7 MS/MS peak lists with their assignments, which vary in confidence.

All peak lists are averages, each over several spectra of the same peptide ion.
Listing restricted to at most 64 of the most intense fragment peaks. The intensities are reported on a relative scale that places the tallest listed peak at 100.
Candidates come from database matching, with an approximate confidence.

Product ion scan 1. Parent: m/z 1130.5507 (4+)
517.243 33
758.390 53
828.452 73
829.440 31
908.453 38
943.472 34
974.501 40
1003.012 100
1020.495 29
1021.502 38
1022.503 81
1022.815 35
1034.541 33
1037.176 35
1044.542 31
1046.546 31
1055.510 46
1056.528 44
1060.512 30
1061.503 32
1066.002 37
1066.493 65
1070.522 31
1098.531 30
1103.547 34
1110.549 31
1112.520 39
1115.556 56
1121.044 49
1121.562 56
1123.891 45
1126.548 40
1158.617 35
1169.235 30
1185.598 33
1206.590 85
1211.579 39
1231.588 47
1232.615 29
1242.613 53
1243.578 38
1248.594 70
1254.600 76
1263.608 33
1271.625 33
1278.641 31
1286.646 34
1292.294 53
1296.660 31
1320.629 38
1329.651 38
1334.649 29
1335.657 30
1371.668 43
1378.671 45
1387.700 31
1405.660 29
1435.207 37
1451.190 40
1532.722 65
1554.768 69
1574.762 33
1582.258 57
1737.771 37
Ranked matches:
1) LQM(ox)QQLQQNN(deam)IVYFDLDKYDIRSDFAQMLDAHANFLR (45%)
2) LQM(ox)QQLQQN(deam)NIVYFDLDKYDIRSDFAQMLDAHANFLR (40%)
The peaks do not settle the modification site.
Source protein: Peptidoglycan-associated lipoprotein (pal, P0A912); Organism: Escherichia coli
Matched peaks for the first candidate: y17^2 (1003.012), y31^3 (1254.600), y7 (828.452), b13-CH4SO (1554.768), y25^2 (1532.722), y26^2 (1582.258), y32^3 (1292.294), b6 (758.390), y9 (1056.528), y24^2 (1451.190), b10 (1243.578), y8 (943.472), y21^2 (1263.608), b4 (517.243), b9-H2O (1110.549), y18^2 (1060.512), y29^3 (1169.235)

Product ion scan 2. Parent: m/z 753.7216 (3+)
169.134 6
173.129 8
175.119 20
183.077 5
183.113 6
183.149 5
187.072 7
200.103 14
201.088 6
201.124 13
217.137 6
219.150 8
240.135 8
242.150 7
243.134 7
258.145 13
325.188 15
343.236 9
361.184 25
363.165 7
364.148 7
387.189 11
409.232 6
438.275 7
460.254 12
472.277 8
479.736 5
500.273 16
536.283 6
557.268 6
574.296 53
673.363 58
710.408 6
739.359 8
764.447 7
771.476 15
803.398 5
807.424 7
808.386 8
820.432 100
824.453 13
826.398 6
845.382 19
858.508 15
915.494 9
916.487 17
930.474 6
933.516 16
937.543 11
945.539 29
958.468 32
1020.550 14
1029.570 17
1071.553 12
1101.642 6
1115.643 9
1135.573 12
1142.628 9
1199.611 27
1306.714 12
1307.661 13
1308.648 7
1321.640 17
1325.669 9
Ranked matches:
1) LSGLEPLN(deam)IGEDSLFVNVGER (99%)
Modifications: deamidation on N8; Bonds covered: 14 of 20; Source protein: Methionine synthase (metH, P13009); Organism: Escherichia coli; Order not shown by the fragments: L1-S2, L4-E5, P6-L7, N8-I9, G10-E11, G19-E20
Matched peaks: y7 (820.432), y6 (673.363), y5 (574.296), y3 (361.184), y1 (175.119), y8-NH3 (916.487), y12 (1321.640), y8 (933.516), b5 (500.273), y9 (1020.550), b3 (258.145), b2 (201.124), y4 (460.254), y10 (1135.573), internal SGLE (387.189), b3-H2O (240.135), a5 (472.277), a2 (173.129), internal LE (243.134), b8-H2O (807.424), internal GE (187.072), y5-NH3 (557.268), b7 (710.408), b2-H2O (183.113)

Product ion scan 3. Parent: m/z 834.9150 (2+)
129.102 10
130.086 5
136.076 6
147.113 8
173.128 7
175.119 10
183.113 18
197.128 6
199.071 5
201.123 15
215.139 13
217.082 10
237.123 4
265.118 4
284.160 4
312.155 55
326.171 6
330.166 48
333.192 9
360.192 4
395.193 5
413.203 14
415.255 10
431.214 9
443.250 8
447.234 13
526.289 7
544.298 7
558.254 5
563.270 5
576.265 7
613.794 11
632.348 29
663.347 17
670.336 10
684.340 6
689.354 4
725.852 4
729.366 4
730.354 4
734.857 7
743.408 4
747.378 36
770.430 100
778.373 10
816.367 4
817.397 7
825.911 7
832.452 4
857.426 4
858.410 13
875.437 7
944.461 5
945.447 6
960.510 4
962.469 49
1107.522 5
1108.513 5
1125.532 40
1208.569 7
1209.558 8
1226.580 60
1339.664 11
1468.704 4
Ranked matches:
1) LSEITYSQN(deam)GKNWK (99%)
Modifications: deamidation on N9; Bonds covered: 12 of 13; Source protein: Outer-membrane lipoprotein LolB (lolB, P61320); Organism: Escherichia coli; Order not shown by the fragments: G10-K11
Matched peaks: y10 (1226.580), b3-H2O (312.155), y8 (962.469), b3 (330.166), y9 (1125.532), y6 (747.378), y5 (632.348), b2-H2O (183.113), b2 (201.123), y7-NH3 (858.410), internal IT (215.139), y3 (447.234), y10^2 (613.794), y11 (1339.664), a4 (415.255), y13^2 (778.373), y11^2 (670.336), internal SE (217.082), y1-H2O (129.102), y2 (333.192), internal SEIT (431.214), b4 (443.250), y1 (147.113), y10-NH3 (1209.558), a2 (173.128), y12^2 (734.857), b5-H2O (526.289), p-H2O^2 (825.911), y10-H2O (1208.569), b5 (544.298), y7 (875.437), immonium Y (136.076), internal IT-H2O (197.128), y8-NH3 (945.447), internal SE-H2O (199.071), y9-NH3 (1108.513), y8-H2O (944.461), y9-H2O (1107.522), y1-NH3 (130.086), y9^2 (563.270), y6-NH3 (730.354), internal TY (265.118), internal TY-CO (237.123), b6-H2O (689.354), y12 (1468.704), y12-H2O^2 (725.852)

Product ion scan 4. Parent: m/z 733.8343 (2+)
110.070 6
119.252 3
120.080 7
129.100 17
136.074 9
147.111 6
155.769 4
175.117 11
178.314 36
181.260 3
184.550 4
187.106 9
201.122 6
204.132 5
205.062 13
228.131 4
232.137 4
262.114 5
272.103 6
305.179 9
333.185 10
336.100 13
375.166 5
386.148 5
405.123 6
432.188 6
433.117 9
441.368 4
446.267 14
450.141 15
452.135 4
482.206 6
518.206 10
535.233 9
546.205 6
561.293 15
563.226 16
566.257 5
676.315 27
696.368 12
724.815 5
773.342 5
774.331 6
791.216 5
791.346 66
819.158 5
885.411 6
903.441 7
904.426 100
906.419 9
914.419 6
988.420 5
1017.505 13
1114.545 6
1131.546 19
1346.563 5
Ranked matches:
1) M(ox)GMNIIN(deam)DDITGR (90%)
2) MGM(ox)NIIN(deam)DDITGR (10%)
The peaks do not settle the modification site.
Modifications: oxidation on M1 and deamidation on N7; Bonds covered: 10 of 12; Source protein: Protein/nucleic acid deglycase 1 (hchA, P31658); Organism: Escherichia coli; Order not shown by the fragments: M1-G2, N7-D8
Matched peaks for the first candidate: y8 (904.426), b6 (676.315), y10 (1131.546), b5 (563.226), y5 (561.293), b4 (450.141), y4 (446.267), b2 (205.062), y9 (1017.505), b3 (336.100), y1 (175.117), y3 (333.185), b4-NH3 (433.117), a5 (535.233), b5-NH3 (546.205), b3-CH4SO (272.103), b4-CH4SO (386.148), p-H2O^2 (724.815), internal NI (228.131), y2 (232.137)

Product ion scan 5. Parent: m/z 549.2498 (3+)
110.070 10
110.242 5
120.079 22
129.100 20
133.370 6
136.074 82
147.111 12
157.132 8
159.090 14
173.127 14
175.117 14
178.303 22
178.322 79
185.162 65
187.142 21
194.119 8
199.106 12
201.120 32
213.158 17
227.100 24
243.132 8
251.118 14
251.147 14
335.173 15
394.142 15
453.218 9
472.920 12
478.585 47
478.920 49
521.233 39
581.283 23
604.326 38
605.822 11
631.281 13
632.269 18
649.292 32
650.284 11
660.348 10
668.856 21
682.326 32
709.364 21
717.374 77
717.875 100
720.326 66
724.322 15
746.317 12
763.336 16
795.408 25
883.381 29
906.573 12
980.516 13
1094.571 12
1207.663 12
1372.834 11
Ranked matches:
1) MFDLANAYAQGEGMK (99%)
Modifications: none; Bonds covered: 7 of 14; Source protein: Isocitrate lyase (aceA, P0A9G6); Organism: Escherichia coli; Order not shown by the fragments: M1-D3, L4-A7, G11-E12, G13-M14
Matched peaks: immonium Y (136.074), y7 (720.326), y5 (521.233), y6 (649.292), y8 (883.381), immonium F (120.079), y1-H2O (129.100), y6-NH3 (632.269), b7 (763.336), b3 (394.142), y3 (335.173), a2 (251.118), y6-H2O (631.281), b7-NH3 (746.317), y1 (147.111), y6+i (650.284)

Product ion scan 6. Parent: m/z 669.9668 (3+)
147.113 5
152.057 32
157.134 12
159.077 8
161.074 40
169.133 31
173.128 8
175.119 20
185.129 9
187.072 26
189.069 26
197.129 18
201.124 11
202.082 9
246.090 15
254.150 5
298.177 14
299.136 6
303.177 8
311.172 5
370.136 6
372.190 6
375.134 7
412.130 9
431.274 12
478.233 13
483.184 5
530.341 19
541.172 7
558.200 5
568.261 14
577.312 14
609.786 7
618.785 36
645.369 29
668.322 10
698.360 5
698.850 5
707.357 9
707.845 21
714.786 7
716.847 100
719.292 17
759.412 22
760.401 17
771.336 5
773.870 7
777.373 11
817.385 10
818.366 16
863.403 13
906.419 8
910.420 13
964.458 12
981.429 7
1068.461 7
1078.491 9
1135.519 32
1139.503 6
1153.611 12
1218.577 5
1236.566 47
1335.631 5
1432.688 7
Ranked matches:
1) MGESNPVTGNTC(cam)DN(deam)VKQR (85%)
2) other (15%)
Modifications: carbamidomethylation on C12 and deamidation on N14; Bonds covered: 8 of 17; Source protein: Outer membrane protein A (ompA, P0A910); Organism: Escherichia coli; Order not shown by the fragments: M1-G2, E3-G9, N10-C12
Matched peaks: a2 (161.074), y9 (1135.519), y5 (645.369), b2 (189.069), y1 (175.119), y4 (530.341), y6 (760.401), y9^2 (568.261), internal PVT (298.177), y16^2 (910.420), y3 (431.274), y2 (303.177), internal SNP (299.136), y6-NH3^2 (372.190), internal NPV (311.172)

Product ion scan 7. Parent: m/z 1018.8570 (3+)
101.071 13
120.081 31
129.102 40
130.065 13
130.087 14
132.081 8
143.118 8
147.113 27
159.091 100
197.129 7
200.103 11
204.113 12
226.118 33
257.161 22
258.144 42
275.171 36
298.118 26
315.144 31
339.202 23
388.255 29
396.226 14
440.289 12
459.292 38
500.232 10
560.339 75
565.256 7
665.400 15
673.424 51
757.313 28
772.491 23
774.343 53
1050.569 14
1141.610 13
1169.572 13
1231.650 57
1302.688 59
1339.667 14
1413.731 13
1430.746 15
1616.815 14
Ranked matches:
1) LQDGNVM(ox)PQLGLGVWQASNEEVITAIQK (99%)
Modifications: oxidation on M7; Bonds covered: 13 of 27; Source protein: Methylglyoxal reductase DkgA (dkgA, Q46857); Organism: Escherichia coli; Order not shown by the fragments: L1-M7, P8-G13, S18-E21
Matched peaks: immonium W (159.091), y5 (560.339), y12 (1302.688), y11 (1231.650), b7 (774.343), y6 (673.424), y2-NH3 (258.144), y1-H2O (129.102), y4 (459.292), y2 (275.171), internal PQ (226.118), internal WQ (315.144), y3 (388.255), b7-NH3 (757.313), y1 (147.113), internal PQL (339.202), y7 (772.491), y2-H2O (257.161), y13 (1430.746), internal PQLG (396.226), b13 (1339.667), y1-NH3 (130.087), y14 (1616.815), y13-NH3 (1413.731), immonium Q (101.071), internal QA (200.103)

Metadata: Species: Escherichia coli. Fragmentation method: HCD.